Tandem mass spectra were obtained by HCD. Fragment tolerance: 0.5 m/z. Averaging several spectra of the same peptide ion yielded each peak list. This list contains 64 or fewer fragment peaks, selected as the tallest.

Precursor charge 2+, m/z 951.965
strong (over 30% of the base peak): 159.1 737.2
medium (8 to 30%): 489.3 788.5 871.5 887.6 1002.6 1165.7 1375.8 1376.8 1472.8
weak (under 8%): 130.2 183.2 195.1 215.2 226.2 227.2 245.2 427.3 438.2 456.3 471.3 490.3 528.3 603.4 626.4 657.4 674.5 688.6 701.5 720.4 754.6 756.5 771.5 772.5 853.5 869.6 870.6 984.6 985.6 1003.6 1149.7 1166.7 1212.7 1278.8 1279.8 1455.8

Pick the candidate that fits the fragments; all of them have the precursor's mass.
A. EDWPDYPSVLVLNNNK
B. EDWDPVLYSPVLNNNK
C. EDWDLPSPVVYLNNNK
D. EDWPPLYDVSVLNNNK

D - EDWPPLYDVSVLNNNK. Series b and y, matched ions: 9 for A, 6 for B, 6 for C and 13 for D.

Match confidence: very strong
Explained peaks: 737.2 is y13^2 | 159.1 is imm. W | 1375.8 is y12 | 489.3 is y4 | 1165.7 is y10 | 1002.6 is y9 | 788.5 is y7 | 1376.8 is y12 isotope | 1472.8 is y13 | 887.6 is y8 | 688.6 is y12^2 | 471.3 is y4-H2O | 1166.7 is y10 isotope | 130.2 is y1-NH3 | 528.3 is b4 | 984.6 is y9-H2O | 701.5 is y6 | 1278.8 is y11 | 1003.6 is y9 isotope | 227.2 is b2-H2O | 245.2 is b2 | 1455.8 is y13-NH3 | 771.5 is y7-NH3 | 490.3 is y4 isotope | 1279.8 is y11 isotope | 870.6 is y8-NH3 | 720.4 is b6-H2O | 869.6 is y8-H2O